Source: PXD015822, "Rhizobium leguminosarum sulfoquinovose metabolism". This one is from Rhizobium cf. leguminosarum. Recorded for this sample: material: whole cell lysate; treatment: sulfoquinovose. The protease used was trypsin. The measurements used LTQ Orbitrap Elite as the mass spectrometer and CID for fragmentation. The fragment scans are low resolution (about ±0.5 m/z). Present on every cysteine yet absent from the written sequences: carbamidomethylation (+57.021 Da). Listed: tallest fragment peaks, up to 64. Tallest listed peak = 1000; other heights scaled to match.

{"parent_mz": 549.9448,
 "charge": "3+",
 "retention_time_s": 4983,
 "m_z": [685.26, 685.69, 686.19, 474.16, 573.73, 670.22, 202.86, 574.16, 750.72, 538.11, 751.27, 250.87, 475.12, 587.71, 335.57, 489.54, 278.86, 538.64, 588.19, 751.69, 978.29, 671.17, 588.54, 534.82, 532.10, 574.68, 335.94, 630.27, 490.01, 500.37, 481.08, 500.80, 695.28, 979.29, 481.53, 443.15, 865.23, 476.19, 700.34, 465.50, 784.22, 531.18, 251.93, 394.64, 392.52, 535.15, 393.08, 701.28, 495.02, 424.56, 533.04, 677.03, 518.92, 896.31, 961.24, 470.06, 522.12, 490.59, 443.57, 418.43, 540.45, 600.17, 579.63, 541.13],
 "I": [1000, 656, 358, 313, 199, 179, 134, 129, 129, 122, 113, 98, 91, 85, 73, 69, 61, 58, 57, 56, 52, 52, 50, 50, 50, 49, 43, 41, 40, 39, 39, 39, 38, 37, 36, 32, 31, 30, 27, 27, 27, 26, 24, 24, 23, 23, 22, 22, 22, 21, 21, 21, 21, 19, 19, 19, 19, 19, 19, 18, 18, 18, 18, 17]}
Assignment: FMGIHFMNPVPVMK, 99%
Molecular formula: C77H118N18O16S3 | Calculated monoisotopic mass: 1646.8135 Da | Backbone bonds with an ion: 7 of 13 | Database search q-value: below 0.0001 | Precursor neutral mass: 1646.813 Da | Order not shown by the fragments: I4-M7, P11-K14
Interpreted peaks: a2 (250.87), b2 (278.86), b3 (335.94), y4 (474.16), y4 iso1 (475.12), b9^2 (538.11), b10^2 (587.71), y6 (670.22), y6 iso1 (671.17), y12^2 (685.26), y13^2 (750.72), y7 (784.22), b8 (978.29), b8 iso1 (979.29)